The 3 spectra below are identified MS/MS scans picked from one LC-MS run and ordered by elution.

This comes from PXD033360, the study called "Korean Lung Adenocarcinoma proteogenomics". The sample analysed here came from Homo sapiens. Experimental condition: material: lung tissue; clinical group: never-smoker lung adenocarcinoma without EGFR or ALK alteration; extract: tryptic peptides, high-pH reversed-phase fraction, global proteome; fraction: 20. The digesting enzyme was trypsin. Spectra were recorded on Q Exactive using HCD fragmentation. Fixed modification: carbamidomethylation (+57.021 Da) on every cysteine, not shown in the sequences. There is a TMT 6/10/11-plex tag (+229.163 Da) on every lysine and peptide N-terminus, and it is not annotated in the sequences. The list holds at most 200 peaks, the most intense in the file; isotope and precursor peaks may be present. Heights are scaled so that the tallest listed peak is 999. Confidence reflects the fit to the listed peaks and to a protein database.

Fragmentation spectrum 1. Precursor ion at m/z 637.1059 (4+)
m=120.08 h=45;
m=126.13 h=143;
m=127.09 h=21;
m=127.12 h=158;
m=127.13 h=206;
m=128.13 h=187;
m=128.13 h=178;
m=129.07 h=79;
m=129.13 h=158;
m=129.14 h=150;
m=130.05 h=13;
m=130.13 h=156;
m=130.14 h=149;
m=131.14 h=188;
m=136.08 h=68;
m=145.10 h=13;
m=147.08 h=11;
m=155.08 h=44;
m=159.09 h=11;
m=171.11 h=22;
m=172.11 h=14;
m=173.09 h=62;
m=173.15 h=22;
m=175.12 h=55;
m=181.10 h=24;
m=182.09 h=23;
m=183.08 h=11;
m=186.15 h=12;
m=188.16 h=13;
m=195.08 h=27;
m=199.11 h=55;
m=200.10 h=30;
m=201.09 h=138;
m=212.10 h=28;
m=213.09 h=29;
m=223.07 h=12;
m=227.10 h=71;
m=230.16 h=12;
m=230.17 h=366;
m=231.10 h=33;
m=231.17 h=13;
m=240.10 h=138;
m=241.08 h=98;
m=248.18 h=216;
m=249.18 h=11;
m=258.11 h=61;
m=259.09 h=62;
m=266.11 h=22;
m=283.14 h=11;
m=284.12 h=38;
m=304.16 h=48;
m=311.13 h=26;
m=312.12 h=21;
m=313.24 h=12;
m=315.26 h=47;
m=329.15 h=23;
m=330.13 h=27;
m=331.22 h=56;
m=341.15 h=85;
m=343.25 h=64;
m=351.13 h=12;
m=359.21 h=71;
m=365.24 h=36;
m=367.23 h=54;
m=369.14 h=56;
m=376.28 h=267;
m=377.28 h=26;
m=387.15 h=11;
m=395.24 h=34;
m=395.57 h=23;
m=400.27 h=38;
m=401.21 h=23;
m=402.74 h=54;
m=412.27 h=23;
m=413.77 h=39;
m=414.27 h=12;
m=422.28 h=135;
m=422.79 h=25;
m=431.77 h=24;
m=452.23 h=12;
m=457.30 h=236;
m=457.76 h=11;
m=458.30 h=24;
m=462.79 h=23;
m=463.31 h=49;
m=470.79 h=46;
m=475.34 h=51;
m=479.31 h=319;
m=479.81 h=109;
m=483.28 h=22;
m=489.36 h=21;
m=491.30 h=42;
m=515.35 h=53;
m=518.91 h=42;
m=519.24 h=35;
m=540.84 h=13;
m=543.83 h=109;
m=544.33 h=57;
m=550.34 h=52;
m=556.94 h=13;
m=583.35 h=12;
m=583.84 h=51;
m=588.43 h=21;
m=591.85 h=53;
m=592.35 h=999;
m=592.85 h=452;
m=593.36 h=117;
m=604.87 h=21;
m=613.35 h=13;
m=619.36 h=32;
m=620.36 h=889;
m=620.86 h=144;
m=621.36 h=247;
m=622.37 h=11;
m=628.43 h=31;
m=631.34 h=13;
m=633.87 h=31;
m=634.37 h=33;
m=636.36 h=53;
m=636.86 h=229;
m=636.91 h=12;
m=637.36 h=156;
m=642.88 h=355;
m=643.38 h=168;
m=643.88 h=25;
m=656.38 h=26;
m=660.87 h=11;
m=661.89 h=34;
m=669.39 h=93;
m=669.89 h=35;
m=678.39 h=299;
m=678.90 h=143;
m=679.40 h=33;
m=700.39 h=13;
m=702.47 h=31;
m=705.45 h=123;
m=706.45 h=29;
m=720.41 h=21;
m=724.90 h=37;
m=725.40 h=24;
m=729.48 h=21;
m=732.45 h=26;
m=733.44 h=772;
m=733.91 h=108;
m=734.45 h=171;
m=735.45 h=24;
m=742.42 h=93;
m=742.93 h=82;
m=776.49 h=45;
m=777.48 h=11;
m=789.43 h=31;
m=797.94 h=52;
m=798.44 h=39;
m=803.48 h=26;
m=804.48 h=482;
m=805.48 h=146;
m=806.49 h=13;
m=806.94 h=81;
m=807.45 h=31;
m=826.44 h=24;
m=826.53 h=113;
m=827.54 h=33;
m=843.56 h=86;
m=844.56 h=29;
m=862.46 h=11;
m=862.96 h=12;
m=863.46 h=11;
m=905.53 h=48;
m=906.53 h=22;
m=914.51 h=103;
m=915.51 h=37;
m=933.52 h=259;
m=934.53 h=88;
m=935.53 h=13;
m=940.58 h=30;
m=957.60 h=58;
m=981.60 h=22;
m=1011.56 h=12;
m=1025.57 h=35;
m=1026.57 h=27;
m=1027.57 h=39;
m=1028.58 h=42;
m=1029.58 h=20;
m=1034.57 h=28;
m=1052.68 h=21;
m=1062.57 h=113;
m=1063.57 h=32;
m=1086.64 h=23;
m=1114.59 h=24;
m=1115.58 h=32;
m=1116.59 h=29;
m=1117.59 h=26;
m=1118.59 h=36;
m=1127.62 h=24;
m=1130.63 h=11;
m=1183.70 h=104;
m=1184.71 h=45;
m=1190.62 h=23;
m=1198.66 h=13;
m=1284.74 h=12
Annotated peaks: 376.28 is y1 +K | 843.56 is y5 | 422.28 is y5 2+ | 957.60 is y6 +N | 479.31 is y6 2+ | 1086.64 is y7 +E | 543.83 is y7 2+ | 1183.70 is y8 +P | 592.35 is y8 2+ | 395.24 is y8 3+ | 1284.74 is y9 +T | 642.88 is y9 2+ | 678.39 is y10 2+ +A | 742.42 is y11 2+ +Q | 806.94 is y12 2+ +E | 343.25 is b1 +L | 400.27 is b2 +G | 457.30 is b3 +G | 620.36 is b4 +Y | 733.44 is b5 +L | 804.48 is b6 +A | 933.52 is b7 +E | 1062.57 is b8 +E | 1190.62 is b9 +Q | 515.35 is y2-NH3 | 628.43 is y3-NH3 | 729.48 is y4-NH3 | 826.53 is y5-NH3 | 413.77 is y5-NH3 2+ | 940.58 is y6-NH3 | 470.79 is y6-NH3 2+ | 583.35 is y8-H2O 2+ | 583.84 is y8-NH3 2+ | 633.87 is y9-H2O 2+ | 634.37 is y9-NH3 2+ | 669.39 is y10-H2O 2+ | 733.91 is y11-NH3 2+ | 797.94 is y12-H2O 2+ | 862.46 is y13-H2O 2+ | 315.26 is a1 | 705.45 is a5 | 776.49 is a6 | 905.53 is a7 | 1034.57 is a8 | 145.10 is int. AT-CO | 155.08 is int. AT-H2O | 171.11 is int. TP-CO | 172.11 is int. QA-CO | 173.09 is int. AT | 181.10 is int. TP-H2O | 183.08 is int. AE-H2O | 199.11 is int. TP | 200.10 is int. QA | 201.09 is int. AE | 212.10 is int. NP | 227.10 is int. PE | 231.10 is int. EE-CO | 240.10 is int. EQ-H2O | 241.08 is int. EE-H2O | 258.11 is int. EQ | 259.09 is int. EE | 311.13 is int. EQA-H2O | 312.12 is int. AEE-H2O | 329.15 is int. EQA | 330.13 is int. AEE | 341.15 is int. PEN | 369.14 is int. EEQ-H2O | 387.15 is int. EEQ | 136.08 is Imm-Y | 230.17 is whole tag | 126.13 is reporter ion | 127.12 is reporter ion | 127.13 is reporter ion | 128.13 is reporter ion | 128.13 is reporter ion | 129.13 is reporter ion | 129.14 is reporter ion | 130.13 is reporter ion | 130.14 is reporter ion | 131.14 is reporter ion | 231.17 is whole tag isotope | 377.28 is y1 isotope | 395.57 is y8 3+ isotope | 414.27 is y5-NH3 2+ isotope | 422.79 is y5 2+ isotope | 458.30 is b3 isotope | 479.81 is y6 2+ isotope | 544.33 is y7 2+ isotope | 592.85 is y8 2+ isotope | 593.36 is y8 2+ 2nd isotope | 621.36 is b4 isotope | 622.37 is b4 2nd isotope | 643.38 is y9 2+ isotope | 643.88 is y9 2+ 2nd isotope | 669.89 is y10-H2O 2+ isotope | 678.90 is y10 2+ isotope | 679.40 is y10 2+ 2nd isotope | 706.45 is a5 isotope | 734.45 is b5 isotope | 742.93 is y11 2+ isotope | 777.48 is a6 isotope | 798.44 is y12-H2O 2+ isotope | 805.48 is b6 isotope | 806.49 is b6 2nd isotope | 807.45 is y12 2+ isotope | 827.54 is y5-NH3 isotope | 844.56 is y5 isotope | 862.96 is y13-H2O 2+ isotope | 863.46 is y13-H2O 2+ 2nd isotope | 906.53 is a7 isotope | 934.53 is b7 isotope | 935.53 is b7 2nd isotope | 1063.57 is b8 isotope | 1184.71 is y8 isotope
Top candidate: LGGYLAEEQATPENPTIRK
Assignment confidence: 0.99
Runners-up: none close
PTMs: only the fixed ones
Elemental formula: C107[13C]8H187N27[15N]2O35
From protein: DnaJ homolog subfamily C member 13 (DNAJC13, O75165)
Residues the ladder does not order: P15-R18

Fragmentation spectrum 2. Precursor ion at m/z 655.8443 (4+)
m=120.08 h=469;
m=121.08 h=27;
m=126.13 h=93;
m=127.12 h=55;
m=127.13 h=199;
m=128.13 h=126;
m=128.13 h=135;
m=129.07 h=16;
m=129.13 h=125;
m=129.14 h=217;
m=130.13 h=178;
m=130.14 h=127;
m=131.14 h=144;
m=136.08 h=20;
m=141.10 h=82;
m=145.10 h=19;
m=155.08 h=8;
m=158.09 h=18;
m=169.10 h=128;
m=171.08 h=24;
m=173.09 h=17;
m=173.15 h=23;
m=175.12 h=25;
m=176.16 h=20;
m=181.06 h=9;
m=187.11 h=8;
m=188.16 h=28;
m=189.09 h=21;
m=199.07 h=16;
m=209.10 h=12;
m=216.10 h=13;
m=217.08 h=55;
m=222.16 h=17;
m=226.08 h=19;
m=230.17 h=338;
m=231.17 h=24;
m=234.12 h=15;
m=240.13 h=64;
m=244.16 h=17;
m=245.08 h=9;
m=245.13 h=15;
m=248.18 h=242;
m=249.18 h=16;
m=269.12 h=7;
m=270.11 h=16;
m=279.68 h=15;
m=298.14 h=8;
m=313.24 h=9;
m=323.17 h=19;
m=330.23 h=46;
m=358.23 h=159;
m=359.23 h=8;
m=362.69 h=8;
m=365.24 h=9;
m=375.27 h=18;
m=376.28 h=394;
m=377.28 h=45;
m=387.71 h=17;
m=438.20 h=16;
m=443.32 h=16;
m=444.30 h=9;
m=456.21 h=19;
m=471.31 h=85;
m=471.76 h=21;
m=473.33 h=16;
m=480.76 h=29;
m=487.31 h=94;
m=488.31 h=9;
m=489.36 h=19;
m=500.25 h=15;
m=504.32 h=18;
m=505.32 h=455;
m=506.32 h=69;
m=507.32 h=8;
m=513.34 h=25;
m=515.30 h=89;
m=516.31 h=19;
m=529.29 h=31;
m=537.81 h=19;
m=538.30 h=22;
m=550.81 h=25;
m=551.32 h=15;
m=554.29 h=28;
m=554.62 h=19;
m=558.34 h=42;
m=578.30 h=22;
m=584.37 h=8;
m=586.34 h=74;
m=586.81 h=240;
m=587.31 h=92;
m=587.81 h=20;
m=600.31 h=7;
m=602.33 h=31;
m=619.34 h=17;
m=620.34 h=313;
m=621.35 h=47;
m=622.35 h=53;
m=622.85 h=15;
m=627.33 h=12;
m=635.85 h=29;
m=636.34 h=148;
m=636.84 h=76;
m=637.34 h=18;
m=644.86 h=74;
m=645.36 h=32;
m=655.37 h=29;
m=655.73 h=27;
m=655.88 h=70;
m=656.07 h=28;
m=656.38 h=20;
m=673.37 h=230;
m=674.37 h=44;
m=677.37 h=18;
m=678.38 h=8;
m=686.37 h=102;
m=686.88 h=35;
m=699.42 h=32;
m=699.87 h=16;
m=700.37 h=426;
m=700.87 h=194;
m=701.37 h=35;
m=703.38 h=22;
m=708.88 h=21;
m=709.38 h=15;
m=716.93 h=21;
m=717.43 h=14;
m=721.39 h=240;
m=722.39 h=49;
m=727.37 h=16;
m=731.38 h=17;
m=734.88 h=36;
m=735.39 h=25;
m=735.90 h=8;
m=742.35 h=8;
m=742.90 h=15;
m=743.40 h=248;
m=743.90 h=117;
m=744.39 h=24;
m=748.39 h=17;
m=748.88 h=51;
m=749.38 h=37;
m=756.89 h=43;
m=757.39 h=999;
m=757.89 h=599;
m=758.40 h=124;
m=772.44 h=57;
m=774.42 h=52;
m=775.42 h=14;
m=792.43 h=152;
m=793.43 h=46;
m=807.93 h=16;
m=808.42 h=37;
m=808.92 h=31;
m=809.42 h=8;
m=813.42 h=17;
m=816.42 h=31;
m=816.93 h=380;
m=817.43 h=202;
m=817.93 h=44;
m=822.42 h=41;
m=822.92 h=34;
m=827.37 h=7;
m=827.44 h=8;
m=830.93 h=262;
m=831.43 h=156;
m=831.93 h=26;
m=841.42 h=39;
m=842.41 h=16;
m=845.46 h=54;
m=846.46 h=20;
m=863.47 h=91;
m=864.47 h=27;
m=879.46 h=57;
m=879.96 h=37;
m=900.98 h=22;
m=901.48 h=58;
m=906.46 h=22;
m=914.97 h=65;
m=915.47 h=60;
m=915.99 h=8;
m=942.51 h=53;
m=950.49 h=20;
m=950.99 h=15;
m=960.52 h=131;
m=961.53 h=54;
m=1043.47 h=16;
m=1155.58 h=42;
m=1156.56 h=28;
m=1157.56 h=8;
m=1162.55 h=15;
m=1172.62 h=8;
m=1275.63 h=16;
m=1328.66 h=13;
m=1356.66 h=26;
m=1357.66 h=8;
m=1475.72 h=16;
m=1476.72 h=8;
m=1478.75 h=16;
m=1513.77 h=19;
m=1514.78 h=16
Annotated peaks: 376.28 is y1 +K | 505.32 is y2 +E | 620.34 is y3 +D | 721.39 is y4 +T | 792.43 is y5 +A | 863.47 is y6 +A | 960.52 is y7 +P | 480.76 is y7 2+ | 358.23 is b1 +Q | 471.31 is b2 +I | 558.34 is b3 +S | 673.37 is b4 +D | 772.44 is b5 +V | 901.48 is b6 +E | 529.29 is b7 2+ +R | 1172.62 is b8 +D | 586.81 is b8 2+ | 636.34 is b9 2+ +V | 700.37 is b10 2+ +Q | 1513.77 is b11 +N | 757.39 is b11 2+ | 830.93 is b12 2+ +F | 879.46 is b13 2+ +P | 914.97 is b14 2+ +A | 950.49 is b15 2+ +A | 487.31 is y2-H2O | 244.16 is y2-H2O 2+ | 602.33 is y3-H2O | 703.38 is y4-H2O | 774.42 is y5-H2O | 387.71 is y5-H2O 2+ | 845.46 is y6-H2O | 942.51 is y7-H2O | 471.76 is y7-H2O 2+ | 1155.58 is b8-NH3 | 578.30 is b8-NH3 2+ | 627.33 is b9-H2O 2+ | 748.39 is b11-H2O 2+ | 748.88 is b11-NH3 2+ | 822.42 is b12-NH3 2+ | 906.46 is b14-NH3 2+ | 330.23 is a1 | 443.32 is a2 | 141.10 is int. PA-CO | 145.10 is int. AT-CO | 155.08 is int. AT-H2O | 169.10 is int. PA | 173.09 is int. AT | 189.09 is int. TD-CO | 199.07 is int. TD-H2O | 217.08 is int. TD | 240.13 is int. PAA | 245.08 is int. DE | 245.13 is int. FP | 456.21 is int. PAATD | 500.25 is int. DVER | 120.08 is Imm-F | 230.17 is whole tag | 126.13 is reporter ion | 127.12 is reporter ion | 127.13 is reporter ion | 128.13 is reporter ion | 128.13 is reporter ion | 129.13 is reporter ion | 129.14 is reporter ion | 130.13 is reporter ion | 130.14 is reporter ion | 131.14 is reporter ion | 121.08 is Imm-F isotope | 231.17 is whole tag isotope | 359.23 is b1 isotope | 377.28 is y1 isotope | 488.31 is y2-H2O isotope | 506.32 is y2 isotope | 587.31 is b8 2+ isotope | 587.81 is b8 2+ 2nd isotope | 621.35 is y3 isotope | 636.84 is b9 2+ isotope | 637.34 is b9 2+ 2nd isotope | 674.37 is b4 isotope | 700.87 is b10 2+ isotope | 701.37 is b10 2+ 2nd isotope | 722.39 is y4 isotope | 749.38 is b11-NH3 2+ isotope | 757.89 is b11 2+ isotope | 758.40 is b11 2+ 2nd isotope | 775.42 is y5-H2O isotope | 793.43 is y5 isotope | 822.92 is b12-NH3 2+ isotope | 831.43 is b12 2+ isotope | 831.93 is b12 2+ 2nd isotope | 846.46 is y6-H2O isotope | 864.47 is y6 isotope | 879.96 is b13 2+ isotope | 915.47 is b14 2+ isotope | 950.99 is b15 2+ isotope | 961.53 is y7 isotope | 1514.78 is b11 isotope
Top candidate: QISDVERDVQNFPAATDEK
Assignment confidence: 0.99
Runners-up: none close
PTMs: only the fixed ones
Elemental formula: C107[13C]8H184N28[15N]2O39
From protein: Protein diaphanous homolog 1 (DIAPH1, O60610)
Residues the ladder does not order: none

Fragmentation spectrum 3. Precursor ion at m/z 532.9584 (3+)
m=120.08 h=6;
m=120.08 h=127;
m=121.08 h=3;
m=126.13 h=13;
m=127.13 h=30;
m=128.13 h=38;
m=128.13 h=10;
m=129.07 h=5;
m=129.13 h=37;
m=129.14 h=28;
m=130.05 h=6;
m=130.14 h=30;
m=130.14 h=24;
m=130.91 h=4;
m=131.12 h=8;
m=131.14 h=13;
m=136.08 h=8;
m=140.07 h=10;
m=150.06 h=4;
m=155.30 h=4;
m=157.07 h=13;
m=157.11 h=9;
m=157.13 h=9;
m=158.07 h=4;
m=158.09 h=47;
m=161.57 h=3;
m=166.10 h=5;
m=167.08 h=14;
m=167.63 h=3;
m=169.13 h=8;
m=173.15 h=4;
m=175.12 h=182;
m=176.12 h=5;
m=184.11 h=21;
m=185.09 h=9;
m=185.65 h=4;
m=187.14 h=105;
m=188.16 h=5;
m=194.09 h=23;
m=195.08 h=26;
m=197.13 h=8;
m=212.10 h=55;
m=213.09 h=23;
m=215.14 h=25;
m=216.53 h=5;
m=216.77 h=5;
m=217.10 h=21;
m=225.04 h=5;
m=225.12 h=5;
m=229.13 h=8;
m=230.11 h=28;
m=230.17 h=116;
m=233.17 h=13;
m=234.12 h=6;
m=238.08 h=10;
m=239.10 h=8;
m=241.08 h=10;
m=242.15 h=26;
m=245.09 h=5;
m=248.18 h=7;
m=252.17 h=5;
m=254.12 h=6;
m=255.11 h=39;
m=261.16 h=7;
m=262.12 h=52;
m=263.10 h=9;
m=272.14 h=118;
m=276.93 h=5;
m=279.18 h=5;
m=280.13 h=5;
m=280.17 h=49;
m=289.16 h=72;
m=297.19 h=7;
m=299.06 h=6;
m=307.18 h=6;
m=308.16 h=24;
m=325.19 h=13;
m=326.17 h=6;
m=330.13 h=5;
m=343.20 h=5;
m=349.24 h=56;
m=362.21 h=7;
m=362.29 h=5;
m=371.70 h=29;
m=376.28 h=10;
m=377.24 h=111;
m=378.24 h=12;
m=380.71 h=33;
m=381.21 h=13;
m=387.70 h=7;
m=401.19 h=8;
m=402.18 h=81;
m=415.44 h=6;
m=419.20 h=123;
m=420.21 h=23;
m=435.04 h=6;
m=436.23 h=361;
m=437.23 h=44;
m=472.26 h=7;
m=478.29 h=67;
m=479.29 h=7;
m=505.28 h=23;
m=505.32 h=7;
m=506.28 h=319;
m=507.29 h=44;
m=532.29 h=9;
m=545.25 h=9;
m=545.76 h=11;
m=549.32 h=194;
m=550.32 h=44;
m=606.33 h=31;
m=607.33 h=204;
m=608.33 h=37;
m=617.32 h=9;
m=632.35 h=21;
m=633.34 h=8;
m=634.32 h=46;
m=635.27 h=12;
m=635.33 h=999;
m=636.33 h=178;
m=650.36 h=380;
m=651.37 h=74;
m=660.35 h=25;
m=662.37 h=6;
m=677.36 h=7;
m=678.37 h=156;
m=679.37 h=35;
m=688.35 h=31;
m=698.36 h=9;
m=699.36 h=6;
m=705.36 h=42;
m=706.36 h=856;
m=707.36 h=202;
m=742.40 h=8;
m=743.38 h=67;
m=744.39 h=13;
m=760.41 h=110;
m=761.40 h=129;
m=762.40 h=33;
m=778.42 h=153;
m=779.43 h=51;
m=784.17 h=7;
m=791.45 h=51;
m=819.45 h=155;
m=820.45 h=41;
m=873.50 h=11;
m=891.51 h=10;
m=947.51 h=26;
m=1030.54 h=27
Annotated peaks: 175.12 is y1 +R | 289.16 is y2 +N | 436.23 is y3 +F | 549.32 is y4 +I | 650.36 is y5 +T | 778.42 is y6 +Q | 891.51 is y7 +L | 377.24 is b1 +F | 506.28 is b2 +E | 635.33 is b3 +E | 706.36 is b4 +A | 819.45 is b5 +L | 947.51 is b6 +Q | 157.11 is y1-H2O | 158.09 is y1-NH3 | 272.14 is y2-NH3 | 419.20 is y3-NH3 | 632.35 is y5-H2O | 633.34 is y5-NH3 | 760.41 is y6-H2O | 761.40 is y6-NH3 | 380.71 is y6-H2O 2+ | 873.50 is y7-H2O | 617.32 is b3-H2O | 688.35 is b4-H2O | 1030.54 is b7-H2O | 349.24 is a1 | 478.29 is a2 | 607.33 is a3 | 678.37 is a4 | 791.45 is a5 | 187.14 is int. TI-CO | 197.13 is int. TI-H2O | 212.10 is int. QT-H2O | 215.14 is int. TI | 230.11 is int. QT | 233.17 is int. IF-CO | 234.12 is int. FN-CO | 242.15 is int. LQ | 261.16 is int. IF | 262.12 is int. FN | 325.19 is int. LQT-H2O | 330.13 is int. EEA | 343.20 is int. LQT | 362.21 is int. TIF | 120.08 is Imm-F | 230.17 is whole tag | 126.13 is reporter ion | 127.13 is reporter ion | 128.13 is reporter ion | 128.13 is reporter ion | 129.13 is reporter ion | 129.14 is reporter ion | 130.14 is reporter ion | 130.14 is reporter ion | 131.14 is reporter ion | 121.08 is Imm-F isotope | 176.12 is y1 isotope | 378.24 is b1 isotope | 381.21 is y6-H2O 2+ isotope | 420.21 is y3-NH3 isotope | 437.23 is y3 isotope | 479.29 is a2 isotope | 507.29 is b2 isotope | 550.32 is y4 isotope | 608.33 is a3 isotope | 636.33 is b3 isotope | 651.37 is y5 isotope | 679.37 is a4 isotope | 707.36 is b4 isotope | 762.40 is y6-NH3 isotope | 779.43 is y6 isotope | 820.45 is b5 isotope
Top candidate: FEEALQTIFNR
Assignment confidence: 0.99
Runners-up: none close
PTMs: only the fixed ones
Elemental formula: C70[13C]4H114N17[15N]O21
From protein: Unconventional myosin-Id (MYO1D, O94832)
Residues the ladder does not order: none